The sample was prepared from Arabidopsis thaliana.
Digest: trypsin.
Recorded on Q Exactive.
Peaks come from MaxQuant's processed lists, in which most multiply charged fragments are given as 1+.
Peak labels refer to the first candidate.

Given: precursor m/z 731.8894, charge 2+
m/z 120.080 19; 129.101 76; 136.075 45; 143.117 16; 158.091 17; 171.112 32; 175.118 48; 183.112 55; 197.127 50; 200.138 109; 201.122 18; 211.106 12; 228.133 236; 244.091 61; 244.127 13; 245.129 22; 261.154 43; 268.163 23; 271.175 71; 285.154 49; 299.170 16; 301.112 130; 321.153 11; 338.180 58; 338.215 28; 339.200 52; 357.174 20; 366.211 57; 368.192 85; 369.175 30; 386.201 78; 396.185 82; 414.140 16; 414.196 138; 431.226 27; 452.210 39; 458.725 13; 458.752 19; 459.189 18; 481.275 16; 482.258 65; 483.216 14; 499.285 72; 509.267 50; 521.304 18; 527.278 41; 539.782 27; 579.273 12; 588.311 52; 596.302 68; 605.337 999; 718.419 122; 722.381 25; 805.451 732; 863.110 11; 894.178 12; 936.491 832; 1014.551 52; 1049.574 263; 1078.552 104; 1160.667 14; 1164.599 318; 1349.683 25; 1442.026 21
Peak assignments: 136.075: immonium Y; 143.117: a2; 158.091: y1-NH3; 171.112: b2; 175.118: y1; 183.112: SI-H2O internal; 200.138: a3; 201.122: SI internal; 228.133: b3; 244.091: GAD internal; 245.129: LM internal; 268.163: IPG internal; 271.175: a4; 299.170: b4; 301.112: GGAD internal; 321.153: y2-NH3; 338.180: y2; 357.174: GADL internal; 386.201: a5; 396.185: b5-H2O; 414.196: b5; 431.226: PGLY internal; 499.285: a6; 509.267: b6-H2O; 527.278: b6; 588.311: y5-NH3; 605.337: y5; 718.419: y6; 805.451: y7; 936.491: y8; 1049.574: y9; 1164.599: y10; 1349.683: y13
Ranking:
- LGGADLMSIPGLYR | 99%
Molecular formula: C65H107N17O19S
Monoisotopic mass: 1461.7650 Da
Error: -0.5 ppm
Explained intensity: 82%
Bond coverage: 11 of 13